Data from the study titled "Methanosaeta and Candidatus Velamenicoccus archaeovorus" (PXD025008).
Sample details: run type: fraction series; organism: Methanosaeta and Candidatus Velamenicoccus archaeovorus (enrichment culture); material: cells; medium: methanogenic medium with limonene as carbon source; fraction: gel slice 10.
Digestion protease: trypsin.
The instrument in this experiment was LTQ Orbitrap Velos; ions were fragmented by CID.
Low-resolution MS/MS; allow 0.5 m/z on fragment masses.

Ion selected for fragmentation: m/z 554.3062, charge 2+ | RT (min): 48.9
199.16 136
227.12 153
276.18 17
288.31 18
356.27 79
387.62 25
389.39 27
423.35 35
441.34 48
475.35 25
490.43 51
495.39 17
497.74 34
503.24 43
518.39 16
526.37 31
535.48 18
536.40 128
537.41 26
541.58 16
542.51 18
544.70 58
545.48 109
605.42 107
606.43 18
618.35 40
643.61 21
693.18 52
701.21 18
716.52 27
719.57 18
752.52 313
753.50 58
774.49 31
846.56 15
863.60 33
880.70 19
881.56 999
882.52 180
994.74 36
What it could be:
* IIEFDTTLR	99%
Mods: none | Calculated mass: 1106.5972 Da | Precursor mass error: +0.6 ppm | Intensity explained: 79% | Observed mass: 1106.598 Da | Order taken from the database: L8-R9
Assigned peaks:
- a2, 199.16
- b2, 227.12
- y2, 288.31
- b3, 356.27
- y3, 389.39
- y7²⁺, 441.34
- a4, 475.35
- y4, 490.43
- b4, 503.24
- prec-H2O²⁺, 545.48
- y5, 605.42
- y5 isotope, 606.43
- b5, 618.35
- y6, 752.52
- y6 isotope, 753.50
- y7-H2O, 863.60
- y7, 881.56
- y7 isotope, 882.52
- y8, 994.74